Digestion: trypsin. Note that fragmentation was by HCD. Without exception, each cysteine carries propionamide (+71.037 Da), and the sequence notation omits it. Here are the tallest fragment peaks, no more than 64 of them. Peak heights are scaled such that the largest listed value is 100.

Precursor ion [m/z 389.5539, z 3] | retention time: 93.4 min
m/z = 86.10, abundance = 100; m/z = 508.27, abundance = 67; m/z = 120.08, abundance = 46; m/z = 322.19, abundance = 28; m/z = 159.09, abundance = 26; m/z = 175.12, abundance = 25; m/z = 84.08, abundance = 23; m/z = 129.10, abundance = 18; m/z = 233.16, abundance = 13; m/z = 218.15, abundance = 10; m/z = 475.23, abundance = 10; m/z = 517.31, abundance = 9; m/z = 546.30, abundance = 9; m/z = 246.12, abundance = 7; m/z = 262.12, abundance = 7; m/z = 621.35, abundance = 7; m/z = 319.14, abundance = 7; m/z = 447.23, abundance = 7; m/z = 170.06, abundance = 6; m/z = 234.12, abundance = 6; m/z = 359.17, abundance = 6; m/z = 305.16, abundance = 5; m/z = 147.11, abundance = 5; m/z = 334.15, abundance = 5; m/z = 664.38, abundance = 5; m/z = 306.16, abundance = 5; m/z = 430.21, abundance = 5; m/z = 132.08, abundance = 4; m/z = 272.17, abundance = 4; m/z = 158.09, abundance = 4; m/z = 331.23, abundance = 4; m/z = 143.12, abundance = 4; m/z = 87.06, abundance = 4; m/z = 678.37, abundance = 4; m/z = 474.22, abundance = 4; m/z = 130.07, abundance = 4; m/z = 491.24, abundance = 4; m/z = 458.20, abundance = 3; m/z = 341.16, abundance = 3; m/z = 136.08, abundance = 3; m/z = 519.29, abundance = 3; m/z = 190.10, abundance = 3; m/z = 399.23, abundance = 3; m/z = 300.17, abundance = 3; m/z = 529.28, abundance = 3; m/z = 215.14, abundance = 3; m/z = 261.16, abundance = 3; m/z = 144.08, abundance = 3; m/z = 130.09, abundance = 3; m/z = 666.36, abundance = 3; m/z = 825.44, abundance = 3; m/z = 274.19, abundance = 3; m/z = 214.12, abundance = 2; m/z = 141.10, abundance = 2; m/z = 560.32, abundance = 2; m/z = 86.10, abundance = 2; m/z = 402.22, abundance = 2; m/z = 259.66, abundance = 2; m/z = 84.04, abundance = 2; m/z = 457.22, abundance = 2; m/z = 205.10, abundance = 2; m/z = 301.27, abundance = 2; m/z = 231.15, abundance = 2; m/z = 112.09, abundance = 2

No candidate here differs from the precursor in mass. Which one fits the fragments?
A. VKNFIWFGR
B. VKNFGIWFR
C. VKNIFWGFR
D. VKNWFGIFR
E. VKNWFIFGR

Choice B, VKNFGIWFR. Compare the matched b and y ions: 3 for A, 7 for B, 3 for C, 3 for D and 2 for E.

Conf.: confident
Matched peaks:
84.08: imm(K-NH3)
86.10: imm(L/I)
87.06: imm(N)
112.09: imm(R-NH3)
120.08: imm(F)
158.09: y1-NH3
159.09: imm(W)
175.12: y1
205.10: internal FG
234.12: internal NF-CO
246.12: y3-NH3++
262.12: internal NF
300.17: internal IW
305.16: y2-NH3
306.16: internal WF-CO
319.14: internal NFG
322.19: y2
334.15: internal WF
447.23: internal IWF
491.24: y3-NH3
508.27: y3
529.28: b5-NH3
546.30: b5
621.35: y4
678.37: y5
825.44: y6